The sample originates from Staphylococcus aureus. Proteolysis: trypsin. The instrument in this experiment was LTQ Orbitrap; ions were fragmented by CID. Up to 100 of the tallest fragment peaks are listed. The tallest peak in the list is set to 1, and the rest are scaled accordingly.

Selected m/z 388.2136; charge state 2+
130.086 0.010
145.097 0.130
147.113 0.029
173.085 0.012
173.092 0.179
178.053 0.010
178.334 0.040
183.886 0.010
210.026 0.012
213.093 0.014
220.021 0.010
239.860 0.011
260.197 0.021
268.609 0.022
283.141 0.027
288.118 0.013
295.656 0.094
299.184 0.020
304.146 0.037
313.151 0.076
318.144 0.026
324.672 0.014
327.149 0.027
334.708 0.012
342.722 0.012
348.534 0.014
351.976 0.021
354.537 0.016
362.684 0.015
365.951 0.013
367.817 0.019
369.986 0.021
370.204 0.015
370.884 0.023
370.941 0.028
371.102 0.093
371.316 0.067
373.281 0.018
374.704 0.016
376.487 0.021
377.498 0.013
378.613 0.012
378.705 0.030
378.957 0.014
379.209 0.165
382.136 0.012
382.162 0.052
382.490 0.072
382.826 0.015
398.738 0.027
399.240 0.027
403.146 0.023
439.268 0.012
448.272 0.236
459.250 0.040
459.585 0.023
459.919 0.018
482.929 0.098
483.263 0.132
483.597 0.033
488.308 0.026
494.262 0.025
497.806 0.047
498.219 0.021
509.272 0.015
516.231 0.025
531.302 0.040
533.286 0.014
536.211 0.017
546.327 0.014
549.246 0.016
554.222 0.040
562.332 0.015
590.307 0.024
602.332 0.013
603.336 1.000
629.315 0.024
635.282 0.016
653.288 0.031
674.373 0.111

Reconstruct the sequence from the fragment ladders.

The precursor's neutral mass is 774.413 Da, given m/z 388.2136 and charge 2+.

y ladder, read from the C-terminal end, beginning with water plus a proton (19.018):
y1 147.113: +128.095 = K
y2 260.197: +113.084 = L/I
y3 373.281: +113.084 = L/I
y4 488.308: +115.027 = D
y5 603.336: +115.028 = D
y6 674.373: +71.037 = A
Delta (MH+ - last y): 101.05 = T

b-ion ladder, read starting at the N-terminus, from a single proton (1.007):
b2 173.092: +172.085 = possibly A + T (order not shown)
b3 288.118: +115.026 = D
b4 403.146: +115.028 = D
b5 516.231: +113.085 = L/I
b6 629.315: +113.084 = L/I
(MH+ - H2O) less the final b ion: 128.09 = K

The matched peptide is TADDIIK, calculated mass 774.412 Da. The ladders do not distinguish L from I.

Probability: 99%
Explained peaks: 130.09: y1-NH3, 145.10: a2, 147.11: y1, 173.09: b2, 260.20: y2, 288.12: b3, 373.28: y3, 379.21: prec-H2O(2+), 403.15: b4, 488.31: y4, 498.22: b5-H2O, 516.23: b5, 603.34: y5, 629.32: b6, 674.37: y6